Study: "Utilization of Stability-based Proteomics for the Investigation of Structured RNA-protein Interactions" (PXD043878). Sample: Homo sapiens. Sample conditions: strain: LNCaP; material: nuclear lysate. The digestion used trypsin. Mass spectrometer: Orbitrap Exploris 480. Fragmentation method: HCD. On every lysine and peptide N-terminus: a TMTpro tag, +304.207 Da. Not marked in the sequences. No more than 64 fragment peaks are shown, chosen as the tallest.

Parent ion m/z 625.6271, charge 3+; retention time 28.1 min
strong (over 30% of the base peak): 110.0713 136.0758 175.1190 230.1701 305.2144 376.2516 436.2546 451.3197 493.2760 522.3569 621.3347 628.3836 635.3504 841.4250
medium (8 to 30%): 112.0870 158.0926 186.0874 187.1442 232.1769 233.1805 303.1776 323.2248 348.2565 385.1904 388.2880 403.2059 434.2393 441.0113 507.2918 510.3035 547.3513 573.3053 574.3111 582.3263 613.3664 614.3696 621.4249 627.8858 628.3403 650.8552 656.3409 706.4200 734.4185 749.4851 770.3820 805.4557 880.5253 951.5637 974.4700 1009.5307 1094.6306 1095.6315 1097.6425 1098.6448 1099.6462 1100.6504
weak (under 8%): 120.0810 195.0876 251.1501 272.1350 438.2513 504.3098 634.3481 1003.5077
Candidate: MGQM(+15.99)AM(+15.99)GGAMGINNR
Confidence: outside chance, 35%
Close rivals: MGQM(+15.99)AMGGAM(+15.99)GINNR (outside chance, 25%); MGQMAM(+15.99)GGAM(+15.99)GINNR (outside chance, 25%)
Too few site-determining ions to place the modification firmly.
Organism: Homo sapiens
Precursor neutral mass: 1873.859 Da
Explained peaks under the best match: R-NH3 immonium (112.0870); y1-NH3 (158.0926); y1 (175.1190); y2-NH3 (272.1350); tag ion (305.2144); y3 (403.2059); b1 (436.2546); b2 (493.2760); y5 (573.3053); b3 (621.3347)